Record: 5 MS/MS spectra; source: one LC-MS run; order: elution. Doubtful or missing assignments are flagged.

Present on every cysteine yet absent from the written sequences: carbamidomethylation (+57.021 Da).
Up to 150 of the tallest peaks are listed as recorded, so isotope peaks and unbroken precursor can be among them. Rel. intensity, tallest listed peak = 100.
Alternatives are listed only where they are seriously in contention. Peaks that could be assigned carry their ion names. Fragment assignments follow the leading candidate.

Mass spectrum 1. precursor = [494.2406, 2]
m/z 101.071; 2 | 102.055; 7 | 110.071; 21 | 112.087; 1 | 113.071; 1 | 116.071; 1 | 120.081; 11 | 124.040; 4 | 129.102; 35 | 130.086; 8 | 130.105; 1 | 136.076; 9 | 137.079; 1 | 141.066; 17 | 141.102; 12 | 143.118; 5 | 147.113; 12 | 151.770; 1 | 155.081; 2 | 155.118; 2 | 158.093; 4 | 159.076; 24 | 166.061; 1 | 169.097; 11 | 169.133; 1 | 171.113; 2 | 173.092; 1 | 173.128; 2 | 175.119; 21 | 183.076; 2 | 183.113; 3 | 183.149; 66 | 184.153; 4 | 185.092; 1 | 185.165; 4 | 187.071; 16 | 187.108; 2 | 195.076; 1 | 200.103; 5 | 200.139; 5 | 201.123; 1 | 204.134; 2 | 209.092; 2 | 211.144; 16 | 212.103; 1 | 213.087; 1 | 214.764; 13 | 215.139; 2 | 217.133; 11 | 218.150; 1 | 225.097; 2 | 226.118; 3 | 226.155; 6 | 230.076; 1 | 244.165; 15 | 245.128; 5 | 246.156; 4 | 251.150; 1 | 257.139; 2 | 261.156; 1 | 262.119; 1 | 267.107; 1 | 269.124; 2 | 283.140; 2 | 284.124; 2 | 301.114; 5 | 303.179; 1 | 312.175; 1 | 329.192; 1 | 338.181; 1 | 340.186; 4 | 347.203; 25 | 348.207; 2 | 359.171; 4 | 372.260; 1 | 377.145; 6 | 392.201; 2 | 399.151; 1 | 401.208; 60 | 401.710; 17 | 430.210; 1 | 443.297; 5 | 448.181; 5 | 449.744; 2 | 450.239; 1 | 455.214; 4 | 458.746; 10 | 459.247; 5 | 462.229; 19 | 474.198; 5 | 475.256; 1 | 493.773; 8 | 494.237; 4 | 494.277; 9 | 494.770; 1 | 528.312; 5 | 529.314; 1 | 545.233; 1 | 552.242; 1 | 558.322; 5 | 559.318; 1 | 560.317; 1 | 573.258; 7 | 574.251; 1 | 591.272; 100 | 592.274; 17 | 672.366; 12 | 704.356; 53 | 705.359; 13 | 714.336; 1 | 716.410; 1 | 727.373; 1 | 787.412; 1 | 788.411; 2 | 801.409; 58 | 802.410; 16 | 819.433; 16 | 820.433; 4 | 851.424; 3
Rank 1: unassigned

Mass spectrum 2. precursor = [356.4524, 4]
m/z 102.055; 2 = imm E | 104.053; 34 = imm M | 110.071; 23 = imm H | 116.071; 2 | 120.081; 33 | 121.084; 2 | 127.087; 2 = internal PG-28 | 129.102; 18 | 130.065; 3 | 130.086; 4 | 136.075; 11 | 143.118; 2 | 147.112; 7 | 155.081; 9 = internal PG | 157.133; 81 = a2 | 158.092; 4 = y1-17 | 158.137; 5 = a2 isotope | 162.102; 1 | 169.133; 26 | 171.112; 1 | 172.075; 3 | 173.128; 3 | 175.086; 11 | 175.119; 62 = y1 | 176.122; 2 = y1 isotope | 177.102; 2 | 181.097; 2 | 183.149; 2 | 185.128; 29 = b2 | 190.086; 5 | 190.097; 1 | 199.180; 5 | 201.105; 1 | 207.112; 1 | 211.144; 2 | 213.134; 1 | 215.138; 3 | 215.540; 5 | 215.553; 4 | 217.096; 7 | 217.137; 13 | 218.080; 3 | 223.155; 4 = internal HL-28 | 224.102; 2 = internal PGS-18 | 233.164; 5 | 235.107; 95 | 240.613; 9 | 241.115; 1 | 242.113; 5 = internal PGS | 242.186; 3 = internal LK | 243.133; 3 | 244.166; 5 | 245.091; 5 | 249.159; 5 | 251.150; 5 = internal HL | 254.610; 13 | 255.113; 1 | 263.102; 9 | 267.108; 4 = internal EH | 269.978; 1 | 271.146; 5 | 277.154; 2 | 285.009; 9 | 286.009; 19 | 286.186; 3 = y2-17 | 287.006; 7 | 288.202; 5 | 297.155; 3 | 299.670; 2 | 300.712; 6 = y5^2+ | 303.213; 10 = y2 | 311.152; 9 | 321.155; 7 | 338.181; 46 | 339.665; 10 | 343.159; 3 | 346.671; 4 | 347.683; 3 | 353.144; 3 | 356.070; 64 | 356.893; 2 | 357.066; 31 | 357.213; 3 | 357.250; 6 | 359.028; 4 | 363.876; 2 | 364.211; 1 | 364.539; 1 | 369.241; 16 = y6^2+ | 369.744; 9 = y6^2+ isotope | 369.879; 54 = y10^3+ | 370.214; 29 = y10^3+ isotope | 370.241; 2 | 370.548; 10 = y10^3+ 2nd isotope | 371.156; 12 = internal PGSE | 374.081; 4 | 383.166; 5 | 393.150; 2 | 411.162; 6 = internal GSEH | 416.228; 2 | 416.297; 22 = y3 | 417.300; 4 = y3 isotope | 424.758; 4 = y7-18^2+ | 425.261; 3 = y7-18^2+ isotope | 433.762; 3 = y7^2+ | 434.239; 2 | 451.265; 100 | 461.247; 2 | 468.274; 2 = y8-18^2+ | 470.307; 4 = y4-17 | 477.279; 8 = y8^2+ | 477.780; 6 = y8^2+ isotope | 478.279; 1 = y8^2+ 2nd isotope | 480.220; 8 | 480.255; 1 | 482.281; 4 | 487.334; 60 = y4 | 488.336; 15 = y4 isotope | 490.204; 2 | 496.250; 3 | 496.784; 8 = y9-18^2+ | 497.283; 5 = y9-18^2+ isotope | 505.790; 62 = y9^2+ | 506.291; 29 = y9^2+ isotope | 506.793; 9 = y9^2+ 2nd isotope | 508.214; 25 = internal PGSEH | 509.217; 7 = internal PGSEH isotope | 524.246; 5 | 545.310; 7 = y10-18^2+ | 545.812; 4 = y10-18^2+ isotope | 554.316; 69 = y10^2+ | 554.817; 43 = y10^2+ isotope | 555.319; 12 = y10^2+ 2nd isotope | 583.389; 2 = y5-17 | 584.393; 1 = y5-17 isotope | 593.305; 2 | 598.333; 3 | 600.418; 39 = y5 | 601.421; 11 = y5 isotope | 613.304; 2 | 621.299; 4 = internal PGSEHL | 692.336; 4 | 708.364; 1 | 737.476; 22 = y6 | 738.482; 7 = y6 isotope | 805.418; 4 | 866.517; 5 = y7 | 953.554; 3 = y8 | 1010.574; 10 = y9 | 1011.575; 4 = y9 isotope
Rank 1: ALMPGSEHLALKR, 99%
Mods: none; Share of listed intensity explained: 56%; Bonds covered: 11 of 12; Order not shown by the fragments: A1-L2

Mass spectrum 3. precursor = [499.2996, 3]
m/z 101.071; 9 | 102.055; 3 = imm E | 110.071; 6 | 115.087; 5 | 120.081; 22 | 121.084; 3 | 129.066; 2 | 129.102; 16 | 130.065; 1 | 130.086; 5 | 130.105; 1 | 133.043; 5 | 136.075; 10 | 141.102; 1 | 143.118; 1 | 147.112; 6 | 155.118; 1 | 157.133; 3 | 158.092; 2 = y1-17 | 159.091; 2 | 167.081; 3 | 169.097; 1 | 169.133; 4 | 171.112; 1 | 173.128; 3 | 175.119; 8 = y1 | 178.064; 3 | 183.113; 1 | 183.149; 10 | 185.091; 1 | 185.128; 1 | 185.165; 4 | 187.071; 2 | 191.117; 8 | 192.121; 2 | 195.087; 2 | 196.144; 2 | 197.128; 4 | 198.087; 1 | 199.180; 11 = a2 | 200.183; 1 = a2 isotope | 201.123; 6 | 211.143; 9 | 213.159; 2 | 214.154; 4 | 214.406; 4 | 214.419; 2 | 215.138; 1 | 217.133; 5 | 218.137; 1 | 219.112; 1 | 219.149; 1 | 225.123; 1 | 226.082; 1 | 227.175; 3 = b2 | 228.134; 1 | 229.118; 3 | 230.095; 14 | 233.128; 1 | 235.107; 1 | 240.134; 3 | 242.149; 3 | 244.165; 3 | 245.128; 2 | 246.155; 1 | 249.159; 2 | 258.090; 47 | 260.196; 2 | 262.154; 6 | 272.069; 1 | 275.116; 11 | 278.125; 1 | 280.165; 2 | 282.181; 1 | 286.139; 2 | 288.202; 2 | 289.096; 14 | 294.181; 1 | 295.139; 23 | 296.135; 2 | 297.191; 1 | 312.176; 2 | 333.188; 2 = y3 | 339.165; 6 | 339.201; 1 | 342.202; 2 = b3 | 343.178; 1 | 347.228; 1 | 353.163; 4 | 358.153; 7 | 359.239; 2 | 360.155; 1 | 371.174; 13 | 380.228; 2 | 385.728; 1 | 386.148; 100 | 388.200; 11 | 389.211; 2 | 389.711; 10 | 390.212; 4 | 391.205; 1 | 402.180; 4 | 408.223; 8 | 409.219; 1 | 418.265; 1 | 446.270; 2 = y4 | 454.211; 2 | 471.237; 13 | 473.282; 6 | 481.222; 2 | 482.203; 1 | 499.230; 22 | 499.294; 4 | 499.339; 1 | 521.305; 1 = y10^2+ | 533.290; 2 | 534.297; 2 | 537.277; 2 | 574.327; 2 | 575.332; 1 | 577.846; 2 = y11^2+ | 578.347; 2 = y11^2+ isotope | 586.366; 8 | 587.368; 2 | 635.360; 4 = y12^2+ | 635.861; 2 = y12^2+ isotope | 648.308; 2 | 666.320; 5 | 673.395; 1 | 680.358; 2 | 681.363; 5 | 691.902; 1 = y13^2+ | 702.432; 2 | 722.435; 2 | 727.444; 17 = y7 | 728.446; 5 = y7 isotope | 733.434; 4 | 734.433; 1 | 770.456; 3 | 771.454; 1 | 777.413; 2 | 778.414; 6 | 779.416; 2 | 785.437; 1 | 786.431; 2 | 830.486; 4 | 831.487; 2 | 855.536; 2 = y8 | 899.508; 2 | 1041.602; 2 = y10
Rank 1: LLDLGEKPALLGTR, 90%
Mods: none; Share of listed intensity explained: 10%; Bonds covered: 9 of 13; Order not shown by the fragments: G5-E6, P8-L10, G12-T13

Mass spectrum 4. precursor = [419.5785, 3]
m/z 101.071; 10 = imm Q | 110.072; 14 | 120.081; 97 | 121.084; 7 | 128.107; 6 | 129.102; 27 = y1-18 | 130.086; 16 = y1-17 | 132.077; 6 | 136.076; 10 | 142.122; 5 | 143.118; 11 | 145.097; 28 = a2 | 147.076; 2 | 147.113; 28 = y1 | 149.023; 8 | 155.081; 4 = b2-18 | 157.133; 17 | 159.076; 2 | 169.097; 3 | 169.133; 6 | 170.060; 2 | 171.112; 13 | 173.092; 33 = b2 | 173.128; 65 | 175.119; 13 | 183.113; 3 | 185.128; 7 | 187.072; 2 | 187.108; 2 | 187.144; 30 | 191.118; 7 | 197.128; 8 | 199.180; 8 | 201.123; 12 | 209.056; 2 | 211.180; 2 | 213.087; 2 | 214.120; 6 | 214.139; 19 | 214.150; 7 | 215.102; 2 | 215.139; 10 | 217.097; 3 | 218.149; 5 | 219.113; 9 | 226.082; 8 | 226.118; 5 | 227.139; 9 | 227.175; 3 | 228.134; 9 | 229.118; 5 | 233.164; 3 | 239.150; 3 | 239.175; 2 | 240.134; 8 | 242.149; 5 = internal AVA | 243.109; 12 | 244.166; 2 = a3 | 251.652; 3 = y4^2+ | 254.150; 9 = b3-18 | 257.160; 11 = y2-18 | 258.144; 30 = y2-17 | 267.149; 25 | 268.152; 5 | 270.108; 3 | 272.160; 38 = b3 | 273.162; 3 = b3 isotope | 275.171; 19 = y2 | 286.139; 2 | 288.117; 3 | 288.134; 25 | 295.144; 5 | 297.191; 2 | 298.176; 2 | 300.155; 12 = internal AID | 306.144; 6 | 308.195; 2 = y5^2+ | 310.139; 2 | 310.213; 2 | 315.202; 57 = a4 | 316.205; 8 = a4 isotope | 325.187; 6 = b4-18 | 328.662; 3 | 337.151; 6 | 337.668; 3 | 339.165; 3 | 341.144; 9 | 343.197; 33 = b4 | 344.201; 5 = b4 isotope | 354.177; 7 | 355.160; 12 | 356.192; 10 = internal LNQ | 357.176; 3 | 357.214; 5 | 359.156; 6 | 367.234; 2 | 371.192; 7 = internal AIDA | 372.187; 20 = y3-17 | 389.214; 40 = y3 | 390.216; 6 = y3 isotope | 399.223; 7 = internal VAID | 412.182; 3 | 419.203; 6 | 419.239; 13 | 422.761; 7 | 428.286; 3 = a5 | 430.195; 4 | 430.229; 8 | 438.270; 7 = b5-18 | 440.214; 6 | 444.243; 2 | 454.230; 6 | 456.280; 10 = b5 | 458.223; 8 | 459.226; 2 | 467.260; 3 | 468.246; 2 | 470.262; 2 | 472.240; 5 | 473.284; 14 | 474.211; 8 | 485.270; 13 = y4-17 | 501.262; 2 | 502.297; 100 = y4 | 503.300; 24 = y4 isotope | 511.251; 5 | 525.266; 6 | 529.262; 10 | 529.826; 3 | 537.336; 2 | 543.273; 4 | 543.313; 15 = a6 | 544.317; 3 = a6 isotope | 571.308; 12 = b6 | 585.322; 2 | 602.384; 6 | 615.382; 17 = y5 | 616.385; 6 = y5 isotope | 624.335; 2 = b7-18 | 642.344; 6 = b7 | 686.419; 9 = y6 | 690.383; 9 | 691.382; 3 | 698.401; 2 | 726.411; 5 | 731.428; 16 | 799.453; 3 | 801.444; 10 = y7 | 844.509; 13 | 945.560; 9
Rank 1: TAVAIDAILNQK, 40%; or ATVAIDAIINQK, 40%; or TAVAIDAIINQK, 20%

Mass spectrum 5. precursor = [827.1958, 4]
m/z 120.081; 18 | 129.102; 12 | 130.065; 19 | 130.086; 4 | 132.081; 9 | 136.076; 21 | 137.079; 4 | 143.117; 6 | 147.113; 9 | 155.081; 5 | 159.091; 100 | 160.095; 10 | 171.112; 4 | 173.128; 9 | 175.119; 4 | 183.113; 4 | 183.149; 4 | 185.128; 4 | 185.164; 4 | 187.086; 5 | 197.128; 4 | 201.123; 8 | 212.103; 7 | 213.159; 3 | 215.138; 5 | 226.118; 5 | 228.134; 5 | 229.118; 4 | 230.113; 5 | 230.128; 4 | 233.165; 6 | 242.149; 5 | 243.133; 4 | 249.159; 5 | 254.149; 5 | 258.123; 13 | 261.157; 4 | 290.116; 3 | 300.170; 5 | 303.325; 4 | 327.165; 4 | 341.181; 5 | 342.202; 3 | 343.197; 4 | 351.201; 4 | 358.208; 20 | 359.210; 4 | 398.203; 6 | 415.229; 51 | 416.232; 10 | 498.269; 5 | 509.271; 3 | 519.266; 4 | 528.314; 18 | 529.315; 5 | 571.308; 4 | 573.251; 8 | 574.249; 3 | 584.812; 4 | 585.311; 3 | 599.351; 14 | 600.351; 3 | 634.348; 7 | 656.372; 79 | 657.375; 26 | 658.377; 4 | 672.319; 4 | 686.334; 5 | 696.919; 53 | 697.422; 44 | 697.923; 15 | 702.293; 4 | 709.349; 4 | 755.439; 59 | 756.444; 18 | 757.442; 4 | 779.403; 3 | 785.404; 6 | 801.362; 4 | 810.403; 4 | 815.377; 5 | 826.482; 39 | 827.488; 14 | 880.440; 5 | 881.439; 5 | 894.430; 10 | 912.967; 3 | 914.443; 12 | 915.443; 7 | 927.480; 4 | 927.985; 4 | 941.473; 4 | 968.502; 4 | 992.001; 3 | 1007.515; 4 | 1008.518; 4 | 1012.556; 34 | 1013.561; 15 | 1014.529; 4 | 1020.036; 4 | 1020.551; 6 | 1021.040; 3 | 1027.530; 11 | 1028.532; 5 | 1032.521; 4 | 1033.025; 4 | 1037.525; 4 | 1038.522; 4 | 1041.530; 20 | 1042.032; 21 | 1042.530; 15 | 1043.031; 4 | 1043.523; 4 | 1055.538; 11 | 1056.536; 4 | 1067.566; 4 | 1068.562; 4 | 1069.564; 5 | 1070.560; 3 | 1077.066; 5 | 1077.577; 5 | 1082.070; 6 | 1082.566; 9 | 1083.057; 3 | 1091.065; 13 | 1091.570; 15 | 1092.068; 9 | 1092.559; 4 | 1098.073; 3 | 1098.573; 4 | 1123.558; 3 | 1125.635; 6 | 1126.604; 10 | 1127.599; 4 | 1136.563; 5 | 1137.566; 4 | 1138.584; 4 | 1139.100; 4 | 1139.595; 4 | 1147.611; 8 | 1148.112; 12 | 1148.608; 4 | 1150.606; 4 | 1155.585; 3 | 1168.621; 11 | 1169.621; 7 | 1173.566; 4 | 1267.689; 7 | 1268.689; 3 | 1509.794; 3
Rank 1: unknown

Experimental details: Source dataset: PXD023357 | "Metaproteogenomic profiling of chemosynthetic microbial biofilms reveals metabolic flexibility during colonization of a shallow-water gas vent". Metaproteogenomic study of filamentous chemosynthetic microbial biofilms at a shallow-water CO2/H2S gas vent, comparing a young biofilm (grown 4 days on glass slides) with an established filament community on rocks. One sample of each stage was analysed by label-free metaproteomics, with metagenomes used for protein identification. Sample conditions: organism: microbial mat metagenome (Epsilon- and Gammaproteobacteria); material: filamentous microbial biofilm; setting: shallow-water marine gas vent, about 3 m depth; extract: total protein, Laemmli buffer and urea, in-gel trypsin digest; method: label-free nanoLC-MS/MS, C18, Q Exactive HF, data-dependent acquisition. Proteins were subjected to digestion with trypsin.